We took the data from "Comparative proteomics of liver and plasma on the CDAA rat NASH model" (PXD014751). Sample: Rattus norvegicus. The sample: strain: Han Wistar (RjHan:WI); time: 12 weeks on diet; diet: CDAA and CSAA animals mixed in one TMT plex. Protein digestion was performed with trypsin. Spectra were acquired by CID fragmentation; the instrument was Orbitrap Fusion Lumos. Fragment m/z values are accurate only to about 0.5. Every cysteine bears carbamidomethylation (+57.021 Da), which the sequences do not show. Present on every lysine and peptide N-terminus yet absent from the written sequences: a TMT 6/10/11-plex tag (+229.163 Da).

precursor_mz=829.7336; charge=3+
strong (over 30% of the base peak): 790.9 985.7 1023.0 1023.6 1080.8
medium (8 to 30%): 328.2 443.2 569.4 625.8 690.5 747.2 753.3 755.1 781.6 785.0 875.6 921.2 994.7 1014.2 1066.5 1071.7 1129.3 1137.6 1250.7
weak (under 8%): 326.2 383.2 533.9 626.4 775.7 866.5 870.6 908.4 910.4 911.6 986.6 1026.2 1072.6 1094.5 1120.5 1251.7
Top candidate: GGTGSSYNLAIEEACTFGDPIV (fairly high)
PTMs: only the fixed ones
Precursor error: -1.9 ppm
Intensity explained: 59%
Bond coverage: 12 of 21
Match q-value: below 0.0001
Organism: Rattus norvegicus
Neutral mass: 2486.179 Da
Order not fixed by the main ion series: G1-L9, I21-V22
Peaks accounted for:
* 328.2 = y3
* 443.2 = y4
* 908.4 = y8
* 1066.5 = b9
* 533.9 = b9^2
* 1137.6 = b10
* 569.4 = b10^2
* 1250.7 = b11
* 625.8 = b11^2
* 690.5 = b12^2
* 755.1 = b13^2
* 870.6 = b15^2
* 921.2 = b16^2
* 994.7 = b17^2
* 1023.0 = b18^2
* 1080.8 = b19^2
* 1129.3 = b20^2
* 326.2 = b2-18
* 781.6 = b14-18^2
* 985.7 = b17-18^2
* 1014.2 = b18-18^2
* 1071.7 = b19-18^2
* 1251.7 = b11 isotope